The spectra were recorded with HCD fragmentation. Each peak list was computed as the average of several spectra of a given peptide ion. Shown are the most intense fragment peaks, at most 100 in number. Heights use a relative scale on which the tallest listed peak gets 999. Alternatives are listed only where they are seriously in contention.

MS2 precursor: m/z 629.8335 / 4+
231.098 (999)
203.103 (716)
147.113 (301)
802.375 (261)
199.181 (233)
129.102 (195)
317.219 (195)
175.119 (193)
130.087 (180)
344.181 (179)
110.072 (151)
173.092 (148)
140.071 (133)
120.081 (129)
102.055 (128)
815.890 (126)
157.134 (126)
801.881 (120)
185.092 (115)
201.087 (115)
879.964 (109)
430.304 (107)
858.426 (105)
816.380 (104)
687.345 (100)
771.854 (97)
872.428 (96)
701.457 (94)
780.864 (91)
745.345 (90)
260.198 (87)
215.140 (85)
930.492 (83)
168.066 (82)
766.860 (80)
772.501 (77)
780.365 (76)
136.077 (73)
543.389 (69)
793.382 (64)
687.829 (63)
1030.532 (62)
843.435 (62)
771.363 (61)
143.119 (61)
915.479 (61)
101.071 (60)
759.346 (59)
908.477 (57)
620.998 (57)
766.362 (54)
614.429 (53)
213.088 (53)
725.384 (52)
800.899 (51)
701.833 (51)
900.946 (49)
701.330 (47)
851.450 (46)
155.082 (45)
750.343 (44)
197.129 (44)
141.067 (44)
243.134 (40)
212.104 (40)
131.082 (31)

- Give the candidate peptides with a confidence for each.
  TEIIAETGAGQHGVASALASALLGLK with a potassium ion in place of a proton (+37.956 Da); the site is not settled
Posterior probability: 0.99

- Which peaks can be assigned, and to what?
  101.071 [Q immonium] | 102.055 [E immonium] | 110.072 [H immonium] | 129.102 [y1-H2O] | 130.087 [y1-NH3] | 147.113 [y1] | 203.103 [a2] | 213.088 [b2-H2O] | 215.140 [internal EI-CO] | 231.098 [b2] | 243.134 [internal EI] | 260.198 [y2] | 317.219 [y3] | 344.181 [b3] | 430.304 [y4] | 543.389 [y5] | 614.429 [y6] | 701.457 [y7] | 701.833 [b14++] | 771.854 [b16-H2O++] | 772.501 [y8] | 780.864 [b16++] | 816.380 [b17++] | 1030.532 [y22++]

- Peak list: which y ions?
  y1, y2, y3, y4, y5, y6, y7, y8 and y22.

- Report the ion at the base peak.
  The peak at m/z 231.098 is b2: the first 2 residues (TE), charge 1+.